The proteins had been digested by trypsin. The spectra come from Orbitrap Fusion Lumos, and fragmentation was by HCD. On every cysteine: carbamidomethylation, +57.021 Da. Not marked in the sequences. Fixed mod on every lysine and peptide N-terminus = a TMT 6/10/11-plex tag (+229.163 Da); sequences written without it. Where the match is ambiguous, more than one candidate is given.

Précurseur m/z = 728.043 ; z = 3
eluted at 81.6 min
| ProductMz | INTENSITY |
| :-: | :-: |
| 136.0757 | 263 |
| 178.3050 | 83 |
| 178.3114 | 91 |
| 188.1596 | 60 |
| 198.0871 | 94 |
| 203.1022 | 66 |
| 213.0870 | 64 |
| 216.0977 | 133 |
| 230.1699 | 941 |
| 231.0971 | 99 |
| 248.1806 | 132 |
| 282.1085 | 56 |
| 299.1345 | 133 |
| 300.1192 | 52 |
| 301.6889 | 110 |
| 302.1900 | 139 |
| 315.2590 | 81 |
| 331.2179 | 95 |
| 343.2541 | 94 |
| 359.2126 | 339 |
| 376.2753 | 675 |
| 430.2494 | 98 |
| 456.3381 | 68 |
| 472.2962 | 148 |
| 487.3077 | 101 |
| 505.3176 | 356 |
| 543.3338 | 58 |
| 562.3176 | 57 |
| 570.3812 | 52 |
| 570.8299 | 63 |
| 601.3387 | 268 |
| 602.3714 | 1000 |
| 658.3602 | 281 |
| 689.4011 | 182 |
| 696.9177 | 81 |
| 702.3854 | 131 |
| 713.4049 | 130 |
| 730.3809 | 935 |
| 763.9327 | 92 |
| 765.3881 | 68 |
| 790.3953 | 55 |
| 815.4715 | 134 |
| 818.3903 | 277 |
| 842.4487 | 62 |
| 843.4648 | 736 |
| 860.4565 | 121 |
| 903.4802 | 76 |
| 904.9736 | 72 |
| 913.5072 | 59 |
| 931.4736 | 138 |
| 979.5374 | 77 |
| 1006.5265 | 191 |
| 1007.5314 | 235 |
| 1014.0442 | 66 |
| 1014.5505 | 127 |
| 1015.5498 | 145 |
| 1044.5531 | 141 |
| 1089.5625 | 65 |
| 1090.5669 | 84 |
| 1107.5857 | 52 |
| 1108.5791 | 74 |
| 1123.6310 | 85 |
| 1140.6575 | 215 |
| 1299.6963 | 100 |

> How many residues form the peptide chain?
Residue count: 14.

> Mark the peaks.
376.28: y1 +K
505.32: y2 +E
602.37: y3 +P
301.69: y3++
860.46: y5 +EE
359.21: b1 +E
472.30: b2 +I
601.34: b3 +E
730.38: b4 +E
843.46: b5 +L
1006.53: b6 +Y
1107.59: b7 +T
487.31: y2-H2O
713.40: y4-H2O
842.45: y5-H2O
1089.56: b7-H2O
331.22: a1
702.39: a4
815.47: a5
198.09: int TN-H2O
203.10: int TE-CO
213.09: int TE-H2O
216.10: int TN
231.10: int TE
136.08: Y immonium
230.17: intact tag
1007.53: b6 isotope
1090.57: b7-H2O isotope

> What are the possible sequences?
EIEELYTNTEEPEK
Conf.: 99%

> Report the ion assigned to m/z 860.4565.
m/z 860.4565 corresponds to y5, i.e. the last 5 residues (EEPEK), charge 1+.

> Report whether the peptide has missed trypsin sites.
None.

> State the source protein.
Sucrase-isomaltase, intestinal (Mgam, A0A571BF69), residues 2266 to 2279.

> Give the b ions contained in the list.
b1, b2, b3, b4, b5, b6 and b7.